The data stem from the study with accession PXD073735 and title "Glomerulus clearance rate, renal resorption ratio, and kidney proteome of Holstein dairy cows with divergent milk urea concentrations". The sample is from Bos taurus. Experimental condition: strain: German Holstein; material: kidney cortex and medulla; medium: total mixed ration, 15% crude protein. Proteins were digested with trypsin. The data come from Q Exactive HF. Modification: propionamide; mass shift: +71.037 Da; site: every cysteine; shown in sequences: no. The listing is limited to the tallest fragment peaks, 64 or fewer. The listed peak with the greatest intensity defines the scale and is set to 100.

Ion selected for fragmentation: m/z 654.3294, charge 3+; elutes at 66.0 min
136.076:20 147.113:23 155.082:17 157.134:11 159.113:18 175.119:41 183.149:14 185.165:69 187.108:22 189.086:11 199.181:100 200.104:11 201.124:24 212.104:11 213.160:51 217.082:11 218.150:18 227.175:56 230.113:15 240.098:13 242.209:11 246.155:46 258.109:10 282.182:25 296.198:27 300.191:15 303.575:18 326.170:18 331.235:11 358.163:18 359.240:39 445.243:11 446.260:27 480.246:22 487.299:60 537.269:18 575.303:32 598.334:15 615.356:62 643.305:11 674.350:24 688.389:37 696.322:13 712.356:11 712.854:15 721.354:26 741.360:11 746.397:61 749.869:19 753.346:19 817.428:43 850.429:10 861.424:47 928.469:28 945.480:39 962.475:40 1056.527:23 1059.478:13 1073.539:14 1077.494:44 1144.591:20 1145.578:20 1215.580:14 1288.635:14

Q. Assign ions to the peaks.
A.
175.12	y(1)
246.16	y(2)
359.24	y(3)
487.30	y(4)
615.36	y(5)
746.40	y(6)
861.42	y(7)
962.48	y(8)
1077.49	y(9)
721.35	y(13)^2+
749.87	y(14)^2+
213.16	b(2)
300.19	b(3)
674.35	b(7)
1215.58	b(12)
598.33	y(5)-NH3
1059.48	y(9)-H2O
712.36	y(13)-H2O^2+
741.36	y(14)-NH3^2+
282.18	b(3)-H2O
445.24	b(4)-H2O
185.17	a(2)
155.08	internal GP
189.09	internal DT-CO
201.12	internal LS
212.10	internal GPG
217.08	internal DT
326.17	internal PLD
480.25	internal PGPLD
136.08	imm Y
712.85	y(13)-H2O^2+ M+1

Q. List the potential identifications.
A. VLSYGPGPLDTDMQQLAR, near certain
Another precursor seems to contribute: ILSVSSTQAQQELEDLAK/3 at m/z 654.01, with y(1) 147.11, y(2) 218.15, b(2) 227.18, y(3) 331.24, y(4) 446.26, y(5) 575.30, b(7) 688.39, y(7) 817.43, y(10) 1144.59